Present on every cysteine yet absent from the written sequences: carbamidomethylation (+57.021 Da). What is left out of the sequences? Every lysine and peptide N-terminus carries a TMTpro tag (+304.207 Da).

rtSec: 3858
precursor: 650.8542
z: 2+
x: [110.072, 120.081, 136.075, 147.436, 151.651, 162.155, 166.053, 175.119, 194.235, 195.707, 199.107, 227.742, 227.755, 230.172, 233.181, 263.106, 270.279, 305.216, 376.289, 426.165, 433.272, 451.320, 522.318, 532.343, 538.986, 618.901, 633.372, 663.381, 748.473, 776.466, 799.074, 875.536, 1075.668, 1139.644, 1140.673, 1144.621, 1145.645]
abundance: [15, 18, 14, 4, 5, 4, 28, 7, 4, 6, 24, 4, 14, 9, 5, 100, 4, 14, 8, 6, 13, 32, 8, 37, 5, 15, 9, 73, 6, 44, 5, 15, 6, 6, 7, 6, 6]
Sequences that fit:
1. GAVMIVYPM[Oxidation]: 0.99
PTMs: oxidation on M9
Chemical formula: C53[13C]7H98N10[15N]2O15S2
Theoretical neutral mass: 1299.6892 Da
Explained intensity: 64%
Bond coverage: 7 of 8
Protein: Cilia- and flagella-associated protein 298 (CFAP298, P57076)
Precursor neutral mass: 1299.694 Da
Residues the ladder does not order: G1-A2
Interpreted peaks:
- 263.106: y2
- 663.381: b4
- 776.466: b5
- 532.343: b3
- 166.053: y1
- 199.107: y2-CH4SO
- 875.536: b6
- 136.075: imm Y
- 305.216: whole tag
- 433.272: b2
- 748.473: a5
- 426.165: y3

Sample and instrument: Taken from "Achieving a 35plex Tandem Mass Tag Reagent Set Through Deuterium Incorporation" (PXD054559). Species: Homo sapiens. Sample conditions: material: cells. Protein cleavage by trypsin. Precursor fragmentation: HCD.